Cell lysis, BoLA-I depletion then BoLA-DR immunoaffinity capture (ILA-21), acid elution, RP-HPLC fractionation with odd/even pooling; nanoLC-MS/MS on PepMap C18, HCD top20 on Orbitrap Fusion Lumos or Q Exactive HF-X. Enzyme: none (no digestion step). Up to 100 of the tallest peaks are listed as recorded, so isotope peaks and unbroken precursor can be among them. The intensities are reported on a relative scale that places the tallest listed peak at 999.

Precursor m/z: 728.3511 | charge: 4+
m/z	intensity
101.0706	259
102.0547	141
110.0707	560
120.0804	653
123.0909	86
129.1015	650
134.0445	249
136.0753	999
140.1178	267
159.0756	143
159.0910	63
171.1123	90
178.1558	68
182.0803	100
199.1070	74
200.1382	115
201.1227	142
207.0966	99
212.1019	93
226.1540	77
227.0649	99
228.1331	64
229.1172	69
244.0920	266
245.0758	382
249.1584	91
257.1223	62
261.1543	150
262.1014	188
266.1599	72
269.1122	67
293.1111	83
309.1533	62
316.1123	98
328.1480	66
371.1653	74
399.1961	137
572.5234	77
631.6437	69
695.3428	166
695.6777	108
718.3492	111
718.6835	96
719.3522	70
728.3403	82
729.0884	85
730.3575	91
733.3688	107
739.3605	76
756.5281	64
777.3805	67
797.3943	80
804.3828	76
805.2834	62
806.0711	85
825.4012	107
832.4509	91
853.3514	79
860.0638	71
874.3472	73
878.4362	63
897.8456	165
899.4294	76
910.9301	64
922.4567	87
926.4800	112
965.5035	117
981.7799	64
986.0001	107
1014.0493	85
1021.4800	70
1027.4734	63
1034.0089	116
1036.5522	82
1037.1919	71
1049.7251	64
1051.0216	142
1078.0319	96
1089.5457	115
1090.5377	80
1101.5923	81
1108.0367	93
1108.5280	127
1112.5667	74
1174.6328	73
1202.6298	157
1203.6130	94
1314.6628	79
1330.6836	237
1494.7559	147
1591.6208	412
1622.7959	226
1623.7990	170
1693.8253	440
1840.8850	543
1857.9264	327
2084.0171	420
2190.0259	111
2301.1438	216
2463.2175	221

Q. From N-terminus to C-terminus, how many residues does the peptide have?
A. A total of 23 residues.

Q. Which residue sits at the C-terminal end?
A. Aspartate [D].

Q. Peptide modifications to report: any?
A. No.

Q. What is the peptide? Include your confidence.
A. {"TPEWRKQYIQYEAFKDMLYSAQD": "99%"}

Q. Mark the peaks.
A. 136.08 = imm Y | 120.08 = imm F | 1840.89 = b14 | 1693.83 = b13 | 2084.02 = b16 | 245.08 = y2-NH3 | 244.09 = y2-H2O | 101.07 = imm Q | 134.04 = y1 | 1330.68 = b10 | 1622.80 = b12 | 262.10 = y2 | 1623.80 = b12 isotope | 695.34 = b16+++ | 1202.63 = b9 | 102.05 = imm E | 1034.01 = b16-NH3++ | 1089.55 = b8 | 926.48 = b7 | 695.68 = b16+++ isotope | 316.11 = y3-NH3 | 1108.04 = b17++ | 171.11 = a2 | 199.11 = b2 | 1174.63 = a9 | 328.15 = b3 | 159.09 = imm W

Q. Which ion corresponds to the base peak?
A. The m/z 136.0753 peak is imm Y, meaning the immonium ion of tyrosine.